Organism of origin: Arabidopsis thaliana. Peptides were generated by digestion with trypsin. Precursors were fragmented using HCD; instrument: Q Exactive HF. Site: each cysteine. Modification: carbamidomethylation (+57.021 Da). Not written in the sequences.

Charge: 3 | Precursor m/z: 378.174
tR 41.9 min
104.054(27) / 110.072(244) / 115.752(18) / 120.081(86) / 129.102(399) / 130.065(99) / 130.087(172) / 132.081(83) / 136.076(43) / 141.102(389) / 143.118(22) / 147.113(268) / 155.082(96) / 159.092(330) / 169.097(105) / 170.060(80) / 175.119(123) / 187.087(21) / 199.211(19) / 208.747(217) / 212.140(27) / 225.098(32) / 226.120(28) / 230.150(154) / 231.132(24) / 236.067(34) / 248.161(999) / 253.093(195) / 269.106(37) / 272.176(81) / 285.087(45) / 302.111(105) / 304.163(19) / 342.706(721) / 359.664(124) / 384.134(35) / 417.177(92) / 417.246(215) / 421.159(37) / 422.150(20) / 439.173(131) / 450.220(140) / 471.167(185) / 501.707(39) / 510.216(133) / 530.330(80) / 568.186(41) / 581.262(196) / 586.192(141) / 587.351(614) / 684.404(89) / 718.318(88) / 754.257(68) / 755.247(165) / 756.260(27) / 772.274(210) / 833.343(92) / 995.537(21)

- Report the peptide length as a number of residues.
  It contains 9 residues.

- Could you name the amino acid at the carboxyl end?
  K, that is, lysine.

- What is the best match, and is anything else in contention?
  LWDHMSDTK
ID confidence: 99%

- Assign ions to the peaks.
  immonium M	104.054
immonium H	110.072
y1-H2O	129.102
y1-NH3	130.087
y1	147.113
immonium W	159.092
y2-H2O	230.150
y2-NH3	231.132
y2	248.161
a2	272.176
y6^2+	359.664
DHM internal	384.134
y7^2+	417.177
WDH internal	439.173
y4	450.220
DHMS internal	471.167
y8-NH3^2+	501.707
y8^2+	510.216
y5	581.262
y6	718.318
y7	833.343

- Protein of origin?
  DEAD-box ATP-dependent RNA helicase 10 (RH10, Q8GY84), residues 150 to 158 (not unique: other genes encoding it, 2).

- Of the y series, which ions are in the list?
  y1, y2, y4, y5, y6, y7 and y8.

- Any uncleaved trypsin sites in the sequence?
  There are none.

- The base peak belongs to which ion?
  The peak at m/z 248.161 is y2: the last 2 residues (TK), charge 1+.